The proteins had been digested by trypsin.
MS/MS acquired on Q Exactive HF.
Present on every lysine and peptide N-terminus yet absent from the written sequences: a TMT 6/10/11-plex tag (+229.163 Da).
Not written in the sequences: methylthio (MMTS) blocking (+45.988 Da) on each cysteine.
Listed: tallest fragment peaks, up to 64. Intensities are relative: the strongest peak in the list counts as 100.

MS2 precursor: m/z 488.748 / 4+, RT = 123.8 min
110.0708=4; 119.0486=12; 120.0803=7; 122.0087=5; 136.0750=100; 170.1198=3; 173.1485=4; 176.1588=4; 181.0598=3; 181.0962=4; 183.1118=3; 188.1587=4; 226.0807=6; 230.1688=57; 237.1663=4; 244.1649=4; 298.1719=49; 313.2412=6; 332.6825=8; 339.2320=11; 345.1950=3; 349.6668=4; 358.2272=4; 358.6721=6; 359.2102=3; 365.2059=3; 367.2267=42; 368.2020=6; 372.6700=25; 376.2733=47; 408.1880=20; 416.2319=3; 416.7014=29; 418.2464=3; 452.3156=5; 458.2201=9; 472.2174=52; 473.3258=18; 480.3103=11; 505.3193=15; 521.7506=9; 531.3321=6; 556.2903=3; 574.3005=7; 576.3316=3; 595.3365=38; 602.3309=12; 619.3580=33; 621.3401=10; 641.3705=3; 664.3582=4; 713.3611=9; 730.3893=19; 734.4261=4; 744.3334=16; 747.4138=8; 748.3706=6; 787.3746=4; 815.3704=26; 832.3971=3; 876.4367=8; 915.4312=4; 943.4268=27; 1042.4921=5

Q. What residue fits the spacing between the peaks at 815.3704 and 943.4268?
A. Gap of 128.0564 observed, consistent with residue mass 128.0586 for glutamine (Q).

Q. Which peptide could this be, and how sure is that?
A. HIDCAQVYQNEK
How sure: confident

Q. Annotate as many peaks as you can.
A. 136.0750 = Imm-Y | 230.1688 = intact tag | 472.2174 = b6++ | 298.1719 = b3++ | 376.2733 = y1+ | 367.2267 = b1+ | 595.3365 = b3+ | 619.3580 = y3+ | 943.4268 = b6+ | 815.3704 = b5+ | 372.6700 = b4++ | 408.1880 = b5++ | 730.3893 = y4-NH3+ | 744.3334 = b4+ | 505.3193 = y2+ | 602.3309 = y3-NH3+ | 339.2320 = a1+ | 480.3103 = b2+ | 521.7506 = b7++ | 747.4138 = y4+ | 1042.4921 = b7+ | 452.3156 = a2+ | 787.3746 = a5+ | 915.4312 = a6+ | 110.0708 = Imm-H | 365.2059 = y4-H2O++

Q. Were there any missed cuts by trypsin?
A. No, none.